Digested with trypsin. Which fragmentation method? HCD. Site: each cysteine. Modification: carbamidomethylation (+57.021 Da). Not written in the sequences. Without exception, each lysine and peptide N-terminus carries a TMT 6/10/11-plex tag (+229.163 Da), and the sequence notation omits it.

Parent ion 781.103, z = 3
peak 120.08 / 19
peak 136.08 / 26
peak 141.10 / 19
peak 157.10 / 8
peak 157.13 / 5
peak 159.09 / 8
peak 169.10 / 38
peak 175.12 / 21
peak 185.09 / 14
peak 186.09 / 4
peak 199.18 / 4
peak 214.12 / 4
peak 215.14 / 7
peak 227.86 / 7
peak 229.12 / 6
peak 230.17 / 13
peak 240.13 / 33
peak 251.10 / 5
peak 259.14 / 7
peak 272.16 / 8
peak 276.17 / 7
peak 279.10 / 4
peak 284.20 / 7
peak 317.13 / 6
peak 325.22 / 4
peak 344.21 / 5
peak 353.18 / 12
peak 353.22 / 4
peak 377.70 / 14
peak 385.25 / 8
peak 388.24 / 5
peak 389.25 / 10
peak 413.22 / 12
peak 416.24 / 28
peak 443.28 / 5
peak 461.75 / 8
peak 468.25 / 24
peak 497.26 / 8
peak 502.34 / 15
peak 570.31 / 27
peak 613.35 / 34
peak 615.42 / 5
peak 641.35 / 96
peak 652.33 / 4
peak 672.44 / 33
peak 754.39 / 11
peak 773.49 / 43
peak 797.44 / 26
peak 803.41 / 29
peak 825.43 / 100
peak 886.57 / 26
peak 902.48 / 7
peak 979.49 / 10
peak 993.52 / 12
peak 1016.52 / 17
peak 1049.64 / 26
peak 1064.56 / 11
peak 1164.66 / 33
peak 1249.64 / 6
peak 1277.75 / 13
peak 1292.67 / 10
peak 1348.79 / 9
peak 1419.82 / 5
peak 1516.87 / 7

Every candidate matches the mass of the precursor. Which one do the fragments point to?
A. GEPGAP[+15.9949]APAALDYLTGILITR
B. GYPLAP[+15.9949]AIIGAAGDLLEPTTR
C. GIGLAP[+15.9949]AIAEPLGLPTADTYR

Option A, GEPGAP[+15.9949]APAALDYLTGILITR.

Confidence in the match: highly likely
Fragment ions: [(136.08, "immonium Y"), (141.10, "int AP-CO"), (157.10, "int AP[+15.9949]-CO"), (169.10, "int AP"), (175.12, "y1"), (185.09, "int AP[+15.9949]"), (215.14, "int LT"), (229.12, "int LD"), (230.17, "cleaved tag"), (240.13, "int APA"), (251.10, "int DY-CO"), (259.14, "y2-NH3"), (272.16, "int LTG"), (276.17, "y2"), (279.10, "int DY"), (284.20, "int GIL"), (353.18, "int AP[+15.9949]AP"), (353.22, "int PAAL"), (385.25, "int LTGI"), (388.24, "a2"), (389.25, "y3"), (416.24, "b2"), (468.25, "int PAALD"), (502.34, "y4"), (570.31, "b4"), (613.35, "a5"), (615.42, "y5"), (641.35, "b5"), (672.44, "y6"), (754.39, "b6"), (773.49, "y7"), (797.44, "a7"), (825.43, "b7"), (886.57, "y8"), (993.52, "b9"), (1049.64, "y9"), (1064.56, "b10"), (1164.66, "y10"), (1277.75, "y11"), (1292.67, "b12"), (1348.79, "y12"), (1419.82, "y13"), (1516.87, "y14")]